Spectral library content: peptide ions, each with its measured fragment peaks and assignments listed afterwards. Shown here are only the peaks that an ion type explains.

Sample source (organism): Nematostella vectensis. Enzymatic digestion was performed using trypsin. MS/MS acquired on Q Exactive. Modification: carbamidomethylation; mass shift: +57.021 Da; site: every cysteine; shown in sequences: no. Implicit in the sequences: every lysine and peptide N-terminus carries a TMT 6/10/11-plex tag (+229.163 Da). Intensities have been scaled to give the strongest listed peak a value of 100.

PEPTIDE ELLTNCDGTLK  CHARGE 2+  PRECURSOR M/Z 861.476
[133.042, 3%] [C(cam) immonium]; [230.169, 100%] [cleaved tag]; [331.216, 16%] [a1+]; [359.211, 48%] [b1+]; [376.274, 44%] [y1+]; [444.300, 12%] [a2+]; [472.295, 44%] [b2+]; [489.358, 13%] [y2+];
[557.384, 7%] [a3+]; [585.379, 28%] [b3+]; [590.406, 5%] [y3+]; [647.426, 43%] [y4+]; [686.427, 11%] [b4+]; [762.453, 7%] [y5+]; [800.471, 5%] [b5+]; [922.482, 10%] [y6+];
[932.500, 2%] [a6+]; [960.501, 3%] [b6+]; [1036.526, 12%] [y7+]; [1058.499, 3%] [b7-NH3+]; [1075.524, 23%] [b7+]; [1119.561, 2%] [y8-H2O+]; [1132.544, 4%] [b8+]; [1137.572, 20%] [y8+];
[1205.600, 4%] [a9+]; [1215.586, 4%] [b9-H2O+]; [1233.594, 8%] [b9+]; [1250.658, 12%] [y9+]; [1328.672, 3%] [b10-H2O+]; [1346.677, 6%] [b10+]; [1363.739, 7%] [y10+]
Estimated confidence: confident, 99%